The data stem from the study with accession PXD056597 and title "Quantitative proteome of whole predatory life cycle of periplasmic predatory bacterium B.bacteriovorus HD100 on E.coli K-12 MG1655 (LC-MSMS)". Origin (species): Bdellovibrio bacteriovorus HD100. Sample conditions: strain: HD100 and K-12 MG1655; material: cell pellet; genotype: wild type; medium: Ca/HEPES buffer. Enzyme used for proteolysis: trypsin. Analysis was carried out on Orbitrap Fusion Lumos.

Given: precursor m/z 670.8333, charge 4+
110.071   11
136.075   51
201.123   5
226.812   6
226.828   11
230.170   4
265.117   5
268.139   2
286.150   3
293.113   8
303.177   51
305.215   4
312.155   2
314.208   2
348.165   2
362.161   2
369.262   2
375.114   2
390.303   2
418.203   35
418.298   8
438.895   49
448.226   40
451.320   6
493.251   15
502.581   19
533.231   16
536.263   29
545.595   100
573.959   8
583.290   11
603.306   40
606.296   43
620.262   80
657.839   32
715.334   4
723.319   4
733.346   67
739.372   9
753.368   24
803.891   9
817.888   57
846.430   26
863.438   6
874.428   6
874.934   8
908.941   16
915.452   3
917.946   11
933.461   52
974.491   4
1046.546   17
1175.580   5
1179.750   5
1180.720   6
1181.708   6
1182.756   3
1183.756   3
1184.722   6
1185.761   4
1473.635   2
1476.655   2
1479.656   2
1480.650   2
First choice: (+304.21)-LSDQDREGHYEISLLSDDGAR, secure
Modifications: a TMTpro tag on the N-terminus
Formula: C106[13C]7H179N31[15N]2O42
Theoretical neutral mass: 2679.3061 Da
Precursor error: -0.7 ppm
Observed mass: 2679.304 Da
Residues whose order the peaks leave open: S2-D5, R6-G8, G19-R21
Annotated peaks: 110.071 (imm. H), 136.075 (imm. Y), 201.123 (internal-IS), 265.117 (internal-YE-CO), 286.150 (y3-NH3), 293.113 (internal-YE), 303.177 (y3), 305.215 (intact tag), 314.208 (internal-ISL), 375.114 (internal-SDDG), 390.303 (a1), 418.203 (y4), 418.298 (b1), 448.226 (b9+++), 502.581 (b10+++), 533.231 (y5), 545.595 (b11+++), 583.290 (b12+++), 603.306 (b8++), 620.262 (y6), 715.334 (y7-H2O), 733.346 (y7), 753.368 (b10++), 817.888 (b11++), 846.430 (y8), 863.438 (b5), 874.428 (b12++), 874.934 (b12++ isotope), 908.941 (b13-H2O++), 915.452 (y9-H2O), 917.946 (b13++), 933.461 (y9), 974.491 (b14++), 1046.546 (y10), 1175.580 (y11)